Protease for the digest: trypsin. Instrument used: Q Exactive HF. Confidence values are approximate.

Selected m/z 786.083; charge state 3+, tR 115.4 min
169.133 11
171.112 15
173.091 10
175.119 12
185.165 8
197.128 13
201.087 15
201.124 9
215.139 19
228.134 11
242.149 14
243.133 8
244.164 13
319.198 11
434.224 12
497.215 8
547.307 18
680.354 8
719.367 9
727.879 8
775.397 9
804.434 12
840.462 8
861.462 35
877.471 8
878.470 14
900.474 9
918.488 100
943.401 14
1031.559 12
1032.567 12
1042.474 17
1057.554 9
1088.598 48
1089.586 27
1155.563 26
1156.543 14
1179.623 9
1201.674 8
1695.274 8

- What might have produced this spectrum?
  GIAEEAGEADVLIGIGGGTVLDTAK
Confidence in the match: 0.99
Runners-up: -

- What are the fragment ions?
  319.198 is y3 | 434.224 is y4 | 547.307 is y5 | 804.434 is y8 | 861.462 is y9 | 918.488 is y10 | 1031.559 is y11 | 1088.598 is y12 | 1201.674 is y13 | 171.112 is b2 | 242.149 is b3 | 943.401 is b10 | 1042.474 is b11 | 1155.563 is b12 | 201.124 is y2-17 | 900.474 is y10-18 | 173.091 is int(TA) | 201.087 is int(AE) | 228.134 is int(GIG) | 1032.567 is y11 iso1